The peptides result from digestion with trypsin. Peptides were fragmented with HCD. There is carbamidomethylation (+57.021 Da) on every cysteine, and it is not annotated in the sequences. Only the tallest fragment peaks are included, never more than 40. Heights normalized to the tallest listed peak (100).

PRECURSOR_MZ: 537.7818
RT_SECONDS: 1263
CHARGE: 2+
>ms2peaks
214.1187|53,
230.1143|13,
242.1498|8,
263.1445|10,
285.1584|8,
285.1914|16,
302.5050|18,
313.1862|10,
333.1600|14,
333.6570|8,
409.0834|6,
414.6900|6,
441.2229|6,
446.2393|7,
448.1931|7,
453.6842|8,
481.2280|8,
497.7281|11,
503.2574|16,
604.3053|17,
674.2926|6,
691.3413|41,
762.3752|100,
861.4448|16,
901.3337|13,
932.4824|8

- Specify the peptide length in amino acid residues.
  Number of residues: 12.

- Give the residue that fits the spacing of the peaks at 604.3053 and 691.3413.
  That is a gap of 87.0360, so it matches serine (S) (residue mass 87.0320).

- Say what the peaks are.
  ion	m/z
y4	446.2393
y5 +G	503.2574
y6 +T	604.3053
y7 +S	691.3413
y8 +A	762.3752
y9 +V	861.4448
y10 +A	932.4824
b3 +AAA	214.1187
b4 +V	313.1862
a4	285.1914
int(AAV)	242.1498

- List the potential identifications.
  {"AAAVASTGPSSR": "confident"}

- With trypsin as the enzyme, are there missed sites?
  Missed cleavages: none.

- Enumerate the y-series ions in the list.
  y4, y5, y6, y7, y8, y9 and y10.

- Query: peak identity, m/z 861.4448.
  The peak at m/z 861.4448 belongs to y9, i.e. the last 9 residues (VASTGPSSR), charge 1+.